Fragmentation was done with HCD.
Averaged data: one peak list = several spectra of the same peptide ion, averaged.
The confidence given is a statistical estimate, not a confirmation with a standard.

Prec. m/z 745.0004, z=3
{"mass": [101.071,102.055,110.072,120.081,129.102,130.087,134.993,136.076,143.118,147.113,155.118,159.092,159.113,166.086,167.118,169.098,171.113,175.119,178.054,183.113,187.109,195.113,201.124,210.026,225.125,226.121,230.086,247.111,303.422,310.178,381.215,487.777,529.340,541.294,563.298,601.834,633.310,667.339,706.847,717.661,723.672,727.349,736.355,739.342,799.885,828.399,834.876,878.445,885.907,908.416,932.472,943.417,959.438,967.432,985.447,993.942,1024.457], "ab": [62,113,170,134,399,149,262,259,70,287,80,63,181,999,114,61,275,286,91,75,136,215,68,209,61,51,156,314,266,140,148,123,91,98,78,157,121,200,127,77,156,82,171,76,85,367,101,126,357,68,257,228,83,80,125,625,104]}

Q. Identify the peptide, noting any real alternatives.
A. VM[Oxidation]TDN[Deamidated]GWFAARPSGTEDAYK
Est. probability: 99%
Next best: none close

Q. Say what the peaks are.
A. 147.113 is y1+ | 310.178 is y2+ | 381.215 is y3+ | 967.432 is y9+ | 633.310 is y12++ | 706.847 is y13++ | 799.885 is y14++ | 828.399 is y15++ | 885.907 is y16++ | 943.417 is y17++ | 993.942 is y18++ | 247.111 is b2+ | 129.102 is y1-H2O+ | 130.087 is y1-NH3+ | 985.447 is y18-NH3++ | 183.113 is b2-CH4SO+ | 723.672 is p-CH4SO+++ | 102.055 is E immonium | 120.081 is F immonium | 136.076 is Y immonium | 159.092 is W immonium

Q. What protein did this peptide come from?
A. Phosphoglucomutase (pgm, P36938), residues 497 to 516.